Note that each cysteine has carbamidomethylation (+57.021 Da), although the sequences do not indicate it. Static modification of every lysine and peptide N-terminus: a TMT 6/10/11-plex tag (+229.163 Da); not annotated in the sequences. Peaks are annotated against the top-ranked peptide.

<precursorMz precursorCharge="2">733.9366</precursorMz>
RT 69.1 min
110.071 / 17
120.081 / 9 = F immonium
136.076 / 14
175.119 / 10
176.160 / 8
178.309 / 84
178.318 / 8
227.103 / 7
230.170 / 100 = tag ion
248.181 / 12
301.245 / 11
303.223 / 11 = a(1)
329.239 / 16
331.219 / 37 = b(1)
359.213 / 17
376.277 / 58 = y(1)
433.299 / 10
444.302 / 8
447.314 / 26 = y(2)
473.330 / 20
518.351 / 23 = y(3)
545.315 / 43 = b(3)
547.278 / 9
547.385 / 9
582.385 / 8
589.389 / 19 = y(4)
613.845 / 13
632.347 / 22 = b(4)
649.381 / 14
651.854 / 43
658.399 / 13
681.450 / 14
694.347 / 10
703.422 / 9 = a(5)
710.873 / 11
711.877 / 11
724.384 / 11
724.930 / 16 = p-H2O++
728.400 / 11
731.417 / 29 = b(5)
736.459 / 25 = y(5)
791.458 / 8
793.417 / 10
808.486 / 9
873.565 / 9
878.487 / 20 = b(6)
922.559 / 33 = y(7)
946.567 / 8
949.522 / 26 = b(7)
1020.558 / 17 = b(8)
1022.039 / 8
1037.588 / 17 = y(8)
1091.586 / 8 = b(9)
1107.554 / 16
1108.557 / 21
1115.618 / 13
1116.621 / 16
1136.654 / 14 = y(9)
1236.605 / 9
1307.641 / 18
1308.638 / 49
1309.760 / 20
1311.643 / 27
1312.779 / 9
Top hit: TVDSVFAAAK [99%]
Elemental formula: C61[13C]8H113N13[15N]2O19
Error: +2.7 ppm
Explained intensity: 46%

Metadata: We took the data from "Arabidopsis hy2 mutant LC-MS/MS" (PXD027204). Material from Arabidopsis thaliana was analysed. Sample details: strain: Col-4; material: seedlings; genotype: wild type; medium: half-strength Murashige and Skoog, 1% sucrose, agar; fraction: 5. The proteins were cleaved with trypsin. Instrument and fragmentation method: Orbitrap Fusion Lumos, HCD.